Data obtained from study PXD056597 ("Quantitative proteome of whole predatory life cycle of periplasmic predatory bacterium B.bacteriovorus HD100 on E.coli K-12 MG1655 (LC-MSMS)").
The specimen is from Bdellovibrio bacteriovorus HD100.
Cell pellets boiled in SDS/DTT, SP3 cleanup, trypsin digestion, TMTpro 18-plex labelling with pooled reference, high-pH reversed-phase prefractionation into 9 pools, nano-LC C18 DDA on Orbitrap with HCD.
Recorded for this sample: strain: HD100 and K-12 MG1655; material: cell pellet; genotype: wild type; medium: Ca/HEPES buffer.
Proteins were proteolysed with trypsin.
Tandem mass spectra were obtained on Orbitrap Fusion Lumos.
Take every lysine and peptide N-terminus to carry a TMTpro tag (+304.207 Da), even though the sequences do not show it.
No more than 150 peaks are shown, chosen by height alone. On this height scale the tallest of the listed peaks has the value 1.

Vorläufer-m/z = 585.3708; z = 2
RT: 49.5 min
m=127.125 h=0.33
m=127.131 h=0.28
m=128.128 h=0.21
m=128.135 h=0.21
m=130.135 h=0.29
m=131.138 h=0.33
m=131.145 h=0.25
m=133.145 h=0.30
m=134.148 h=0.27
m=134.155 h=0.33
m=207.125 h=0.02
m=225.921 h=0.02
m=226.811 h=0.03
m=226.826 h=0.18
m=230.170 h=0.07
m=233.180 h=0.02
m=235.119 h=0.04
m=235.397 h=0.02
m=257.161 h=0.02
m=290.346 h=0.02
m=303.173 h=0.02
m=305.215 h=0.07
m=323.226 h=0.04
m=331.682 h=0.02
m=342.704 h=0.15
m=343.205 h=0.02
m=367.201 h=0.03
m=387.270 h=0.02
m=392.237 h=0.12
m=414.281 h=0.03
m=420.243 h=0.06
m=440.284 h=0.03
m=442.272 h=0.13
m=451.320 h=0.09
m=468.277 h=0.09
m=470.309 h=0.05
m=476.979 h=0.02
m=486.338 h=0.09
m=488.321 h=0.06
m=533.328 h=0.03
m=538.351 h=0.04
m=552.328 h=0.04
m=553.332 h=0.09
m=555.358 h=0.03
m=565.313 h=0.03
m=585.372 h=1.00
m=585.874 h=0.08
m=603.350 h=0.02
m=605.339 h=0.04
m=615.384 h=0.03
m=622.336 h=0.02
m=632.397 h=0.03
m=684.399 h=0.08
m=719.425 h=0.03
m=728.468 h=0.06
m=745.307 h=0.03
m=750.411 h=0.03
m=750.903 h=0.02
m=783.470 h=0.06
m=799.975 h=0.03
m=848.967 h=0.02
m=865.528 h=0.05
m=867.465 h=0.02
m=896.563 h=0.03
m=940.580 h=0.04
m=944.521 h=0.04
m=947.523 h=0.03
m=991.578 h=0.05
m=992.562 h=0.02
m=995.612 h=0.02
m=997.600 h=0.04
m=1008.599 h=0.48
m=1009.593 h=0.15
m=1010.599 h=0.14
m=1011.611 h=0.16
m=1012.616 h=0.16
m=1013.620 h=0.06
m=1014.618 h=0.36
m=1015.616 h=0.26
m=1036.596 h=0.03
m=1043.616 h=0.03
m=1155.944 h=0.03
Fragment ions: 387.270: y3 +IVR | 486.338: y4 +V | 615.384: y5 +E | 728.468: y6 +I | 442.272: b1 +H | 555.358: b2 +I | 684.399: b3 +E | 783.470: b4 +V | 392.237: b4²⁺ | 896.563: b5 +I | 995.612: b6 +V | 257.161: y2-NH3 | 414.281: a1 | 585.372: precursor²⁺ | 305.215: intact tag | 127.125: reporter | 127.131: reporter | 128.128: reporter | 128.135: reporter | 130.135: reporter | 131.138: reporter | 131.145: reporter | 133.145: reporter | 134.148: reporter | 134.155: reporter | 585.874: precursor²⁺ 13C
Best hit: HIEVIVR (99%)
Modifications: only the fixed ones; Chemical formula: C47[13C]7H93N13[15N]2O13; Theoretical neutral mass: 1168.7253 Da; Precursor error: +1.5 ppm; Share of listed intensity explained: 56%; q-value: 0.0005; Protein's organism: Bdellovibrio bacteriovorus; Measured neutral mass: 1168.727 Da; Residues the ladder does not order: none